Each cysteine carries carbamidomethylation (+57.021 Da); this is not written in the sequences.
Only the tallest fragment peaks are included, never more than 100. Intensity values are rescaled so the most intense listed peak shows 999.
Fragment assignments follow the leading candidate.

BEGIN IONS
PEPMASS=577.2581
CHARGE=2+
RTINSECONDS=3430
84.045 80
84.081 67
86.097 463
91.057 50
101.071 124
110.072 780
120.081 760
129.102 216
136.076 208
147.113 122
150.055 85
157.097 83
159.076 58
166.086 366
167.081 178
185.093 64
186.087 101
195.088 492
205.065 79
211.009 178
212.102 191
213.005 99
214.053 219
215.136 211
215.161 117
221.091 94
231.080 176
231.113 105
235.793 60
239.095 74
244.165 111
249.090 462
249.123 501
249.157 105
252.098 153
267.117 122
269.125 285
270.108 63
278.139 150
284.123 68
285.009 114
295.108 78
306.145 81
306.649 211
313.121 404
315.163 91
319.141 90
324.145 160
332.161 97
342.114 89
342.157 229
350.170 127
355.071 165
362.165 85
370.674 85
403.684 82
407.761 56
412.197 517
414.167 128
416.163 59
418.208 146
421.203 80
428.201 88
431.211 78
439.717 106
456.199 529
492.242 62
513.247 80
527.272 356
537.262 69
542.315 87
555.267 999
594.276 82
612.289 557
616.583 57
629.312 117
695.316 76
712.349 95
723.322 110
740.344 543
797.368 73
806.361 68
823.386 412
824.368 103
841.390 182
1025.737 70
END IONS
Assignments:
immonium Q-NH3 84.05
immonium Q 101.07
immonium H 110.07
immonium F 120.08
internal VG-CO 129.10
internal VG 157.10
y1 166.09
internal GQ 186.09
b2 195.09
internal TM[Oxidation]-H2O 231.08
internal TM[Oxidation] 249.09
y2-CH4SO 249.12
b5 2+ 278.14
b6 2+ 306.65
y2 313.12
internal GFN 319.14
b3-H2O 324.15
b3 342.16
y3-CH4SO 350.17
b7-NH3 2+ 362.17
b7 2+ 370.67
b8-H2O 2+ 412.20
y3 414.17
internal GFNV 418.21
b8 2+ 421.20
a4 428.20
b4 456.20
a5 527.27
b5-H2O 537.26
b5 555.27
b6-H2O 594.28
b6 612.29
a7 712.35
b7-NH3 723.32
b7 740.34
b8-H2O 823.39
b8-NH3 824.37
b8 841.39
Suggested sequence: HGFNVGQTM[Oxidation]F (confidence 99%)
Explained intensity: 66%; Backbone bonds with an ion: 8 of 9; Precursor neutral mass: 1152.502 Da; Residues whose order the peaks leave open: H1-G2

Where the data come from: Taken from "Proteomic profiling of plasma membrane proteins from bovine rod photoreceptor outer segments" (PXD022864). The study covers Bos taurus and Mus musculus. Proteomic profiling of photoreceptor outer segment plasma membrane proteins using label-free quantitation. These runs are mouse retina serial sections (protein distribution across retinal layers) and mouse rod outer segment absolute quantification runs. Protease for the digest: trypsin. Fragmentation by HCD; spectra measured on Q Exactive HF.